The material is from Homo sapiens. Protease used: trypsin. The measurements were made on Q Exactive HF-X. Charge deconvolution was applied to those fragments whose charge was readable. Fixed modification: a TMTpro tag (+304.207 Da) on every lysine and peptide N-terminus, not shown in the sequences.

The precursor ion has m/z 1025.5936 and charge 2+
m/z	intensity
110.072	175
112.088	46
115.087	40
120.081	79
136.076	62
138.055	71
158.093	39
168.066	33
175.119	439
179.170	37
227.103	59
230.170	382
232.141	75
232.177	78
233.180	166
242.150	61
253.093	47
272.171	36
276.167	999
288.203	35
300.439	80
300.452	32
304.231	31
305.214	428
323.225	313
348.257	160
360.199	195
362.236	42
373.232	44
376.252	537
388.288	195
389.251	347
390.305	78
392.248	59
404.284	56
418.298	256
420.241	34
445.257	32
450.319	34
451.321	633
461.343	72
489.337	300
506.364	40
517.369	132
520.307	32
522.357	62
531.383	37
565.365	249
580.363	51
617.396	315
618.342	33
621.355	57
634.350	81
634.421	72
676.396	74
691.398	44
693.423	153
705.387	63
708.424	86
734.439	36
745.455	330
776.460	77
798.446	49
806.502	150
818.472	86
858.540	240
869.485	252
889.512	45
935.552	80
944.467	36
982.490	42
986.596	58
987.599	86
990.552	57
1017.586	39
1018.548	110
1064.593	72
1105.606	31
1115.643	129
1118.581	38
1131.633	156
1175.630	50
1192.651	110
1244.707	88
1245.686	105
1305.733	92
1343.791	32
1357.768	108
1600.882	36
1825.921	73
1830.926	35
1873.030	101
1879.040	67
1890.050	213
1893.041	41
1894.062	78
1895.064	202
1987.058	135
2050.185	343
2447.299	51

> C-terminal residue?
The residue is lysine (K).

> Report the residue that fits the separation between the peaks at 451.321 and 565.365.
With a residue mass of 114.043, asparagine (N) matches the gap of 114.044.

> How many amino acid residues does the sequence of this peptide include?
The peptide has 12 residues.

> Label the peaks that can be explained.
451.321 y1 +K, 565.365 y2 +N, 693.423 y3 +Q, 806.502 y4 +L, 935.552 y5 +E, 1064.593 y6 +E, 1192.651 y7 +Q, 1305.733 y8 +L, 376.252 b1 +A, 489.337 b2 +L, 617.396 b3 +Q, 745.455 b4 +Q, 858.540 b5 +L, 986.596 b6 +Q, 1115.643 b7 +E, 1357.768 b9 +EL, 676.396 y3-NH3, 1175.630 y7-NH3, 348.257 a1, 461.343 a2, 2050.185 prec, 305.214 intact tag

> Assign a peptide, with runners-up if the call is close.
ALQQLQEELQNK
P(correct): 99%

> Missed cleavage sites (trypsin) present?
It has none.